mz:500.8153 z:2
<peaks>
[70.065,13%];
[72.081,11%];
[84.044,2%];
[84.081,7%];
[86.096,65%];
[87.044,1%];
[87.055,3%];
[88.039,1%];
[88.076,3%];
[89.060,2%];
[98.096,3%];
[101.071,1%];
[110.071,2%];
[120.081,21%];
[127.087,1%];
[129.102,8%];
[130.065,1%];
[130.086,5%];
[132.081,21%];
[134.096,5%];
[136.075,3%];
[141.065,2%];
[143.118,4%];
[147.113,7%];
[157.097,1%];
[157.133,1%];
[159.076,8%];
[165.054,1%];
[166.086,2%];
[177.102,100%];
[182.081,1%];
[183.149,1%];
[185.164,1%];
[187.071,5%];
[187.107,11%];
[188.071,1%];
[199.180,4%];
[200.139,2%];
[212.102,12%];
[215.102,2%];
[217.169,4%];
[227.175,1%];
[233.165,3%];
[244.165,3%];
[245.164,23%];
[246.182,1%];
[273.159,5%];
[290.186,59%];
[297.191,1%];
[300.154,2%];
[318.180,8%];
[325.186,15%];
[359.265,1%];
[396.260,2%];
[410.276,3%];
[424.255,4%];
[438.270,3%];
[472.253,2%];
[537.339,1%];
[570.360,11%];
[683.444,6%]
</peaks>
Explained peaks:
imm. P: 70.065
imm. V: 72.081
imm. K-NH3: 84.081
imm. L/I: 86.096
imm. N: 87.055
imm. F: 120.081
y1-H2O: 129.102
y1-NH3: 130.086
y1: 147.113
a1: 177.102
internal II-CO: 199.180
internal PN: 212.102
internal II: 227.175
y2: 246.182
a2: 290.186
b2: 318.180
internal IPN: 325.186
y3: 359.265
internal PNIV: 424.255
internal IIPN: 438.270
y5: 570.360
y6: 683.444
Candidates:
1. (cam)-FIIPNIVK (prob. 0.60)
Observed mass: 999.616 Da

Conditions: Sample conditions: genotype: wild type. Proteins were cut into peptides with trypsin. MS2 fragmentation method: HCD.